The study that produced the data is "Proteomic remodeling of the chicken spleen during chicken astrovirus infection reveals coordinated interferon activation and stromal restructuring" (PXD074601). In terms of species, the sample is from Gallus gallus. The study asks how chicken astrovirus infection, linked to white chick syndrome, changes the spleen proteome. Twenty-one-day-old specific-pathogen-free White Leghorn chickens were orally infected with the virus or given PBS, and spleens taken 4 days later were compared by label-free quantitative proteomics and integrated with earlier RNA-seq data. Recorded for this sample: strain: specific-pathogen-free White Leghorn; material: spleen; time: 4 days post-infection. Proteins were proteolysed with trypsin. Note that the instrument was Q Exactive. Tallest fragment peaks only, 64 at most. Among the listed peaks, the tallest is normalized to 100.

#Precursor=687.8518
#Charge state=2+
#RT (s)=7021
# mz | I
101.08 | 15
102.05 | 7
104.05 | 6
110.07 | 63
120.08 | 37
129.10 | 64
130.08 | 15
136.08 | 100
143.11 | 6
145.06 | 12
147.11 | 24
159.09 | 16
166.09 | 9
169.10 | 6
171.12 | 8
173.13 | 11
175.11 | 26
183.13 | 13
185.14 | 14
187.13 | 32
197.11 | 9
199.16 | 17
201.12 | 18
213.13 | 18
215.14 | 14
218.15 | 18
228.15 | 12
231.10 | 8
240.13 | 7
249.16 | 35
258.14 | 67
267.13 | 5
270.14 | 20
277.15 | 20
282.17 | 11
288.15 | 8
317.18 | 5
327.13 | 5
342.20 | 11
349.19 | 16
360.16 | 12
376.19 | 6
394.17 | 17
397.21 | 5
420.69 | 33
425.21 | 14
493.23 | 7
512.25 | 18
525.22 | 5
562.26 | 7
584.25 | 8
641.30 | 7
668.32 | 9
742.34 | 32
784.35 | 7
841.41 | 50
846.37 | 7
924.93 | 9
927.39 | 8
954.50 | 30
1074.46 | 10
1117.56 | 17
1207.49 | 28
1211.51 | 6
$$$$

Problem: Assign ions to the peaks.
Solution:
- imm. M, 104.05
- imm. Y, 136.08
- y2, 218.15
- b3, 258.14
- y3, 349.19
- internal-VTEY, 493.23
- y4, 512.25
- y5, 641.30
- y6, 742.34
- y7, 841.41
- y8, 954.50
- y9, 1117.56

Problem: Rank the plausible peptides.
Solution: SGLYIVTEYMAK (firm)

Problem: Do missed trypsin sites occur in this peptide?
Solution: It has none.

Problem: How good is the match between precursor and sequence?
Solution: Error in ppm: -0.8 (calculated m/z 687.8523).